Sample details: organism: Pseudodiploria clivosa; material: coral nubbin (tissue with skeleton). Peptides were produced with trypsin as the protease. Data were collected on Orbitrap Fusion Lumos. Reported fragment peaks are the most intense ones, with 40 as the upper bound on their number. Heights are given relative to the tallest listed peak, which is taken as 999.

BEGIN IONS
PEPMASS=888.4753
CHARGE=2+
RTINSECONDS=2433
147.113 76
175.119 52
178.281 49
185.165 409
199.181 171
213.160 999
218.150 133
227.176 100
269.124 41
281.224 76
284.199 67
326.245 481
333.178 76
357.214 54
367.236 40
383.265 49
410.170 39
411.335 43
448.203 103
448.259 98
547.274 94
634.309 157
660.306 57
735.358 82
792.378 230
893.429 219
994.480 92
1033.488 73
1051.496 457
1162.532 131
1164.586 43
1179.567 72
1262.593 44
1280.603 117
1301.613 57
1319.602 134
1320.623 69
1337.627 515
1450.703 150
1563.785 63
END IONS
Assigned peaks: 147.113: y1 +K | 218.150: y2 +A | 333.178: y3 +D | 448.203: y4 +N[Deamidated] | 547.274: y5 +V | 634.309: y6 +S | 735.358: y7 +T | 792.378: y8 +G | 893.429: y9 +T | 994.480: y10 +T | 1051.496: y11 +G | 1179.567: y12 +Q | 1280.603: y13 +T | 1337.627: y14 +G | 1450.703: y15 +I | 1563.785: y16 +L | 213.160: b2 +IV | 326.245: b3 +L | 1033.488: y11-H2O | 1162.532: y12-NH3 | 1262.593: y13-H2O | 1319.602: y14-H2O | 660.306: y14-H2O++ | 185.165: a2 | 199.181: int LI-CO | 227.176: int LI | 284.199: int LIG | 383.265: int VLIG
Leading candidate: IVLIGTQGTTGTSVN[Deamidated]DAK (confident, 99%)
Chemical formula: C75H130N20O29 | Monoisotopic mass: 1774.9313 Da | Mass error: +2.7 ppm | Share of listed intensity explained: 89% | Bonds covered: 16 of 17 | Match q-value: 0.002 | Observed mass: 1774.936 Da